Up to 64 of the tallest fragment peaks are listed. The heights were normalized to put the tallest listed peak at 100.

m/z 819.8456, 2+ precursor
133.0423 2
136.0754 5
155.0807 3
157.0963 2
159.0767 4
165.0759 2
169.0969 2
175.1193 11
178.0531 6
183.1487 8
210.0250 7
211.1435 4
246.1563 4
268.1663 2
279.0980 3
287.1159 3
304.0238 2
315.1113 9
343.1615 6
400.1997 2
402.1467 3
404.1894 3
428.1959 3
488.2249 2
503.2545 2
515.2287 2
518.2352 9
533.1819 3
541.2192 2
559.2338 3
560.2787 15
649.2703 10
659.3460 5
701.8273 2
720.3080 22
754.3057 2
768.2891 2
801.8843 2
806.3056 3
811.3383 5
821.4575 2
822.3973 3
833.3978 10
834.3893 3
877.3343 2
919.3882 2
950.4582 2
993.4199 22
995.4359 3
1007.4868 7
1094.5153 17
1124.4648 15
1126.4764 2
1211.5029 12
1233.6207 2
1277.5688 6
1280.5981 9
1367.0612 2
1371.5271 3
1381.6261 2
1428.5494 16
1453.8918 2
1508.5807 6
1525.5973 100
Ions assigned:
- 175.1193: y1 +R
- 404.1894: y3 +ND
- 518.2352: y4 +N
- 649.2703: y5 +M
- 720.3080: y6 +A
- 833.3978: y7 +L
- 993.4199: y8 +C[Carbamidomethyl]
- 1124.4648: y9 +M
- 1211.5029: y10 +S
- 1371.5271: y11 +C[Carbamidomethyl]
- 1428.5494: y12 +G
- 1525.5973: y13 +P
- 211.1435: b2 +LP
- 268.1663: b3 +G
- 428.1959: b4 +C[Carbamidomethyl]
- 515.2287: b5 +S
- 806.3056: b7 +MC[Carbamidomethyl]
- 919.3882: b8 +L
- 1508.5807: y13-NH3
- 754.3057: y13-H2O^2+
- 183.1487: a2
- 400.1997: a4
- 811.3383: parent-NH3^2+
- 155.0807: int. PG
- 315.1113: int. PGC[Carbamidomethyl]
- 402.1467: int. PGC[Carbamidomethyl]S
- 533.1819: int. PGC[Carbamidomethyl]SM
- 133.0423: immonium C(cam)
Best match: LPGC[Carbamidomethyl]SMC[Carbamidomethyl]LAMNNDR, probability 99%
Modifications: carbamidomethylation on C4 and carbamidomethylation on C7; Calculated mass: 1637.6782 Da; Precursor error: -1.0 ppm; Explained intensity: 67%; Bond coverage: 12 of 13; Measured neutral mass: 1637.677 Da

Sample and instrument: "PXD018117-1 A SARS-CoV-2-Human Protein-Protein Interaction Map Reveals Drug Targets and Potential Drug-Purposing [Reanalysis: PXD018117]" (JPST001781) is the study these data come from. Tagged SARS-CoV-2 proteins expressed in human cells, affinity purified with interacting host proteins, digested and analysed by LC-MS/MS on a Q Exactive Plus; results processed with MaxQuant. Digestion: trypsin. Mass spectrometer used: Q Exactive Plus.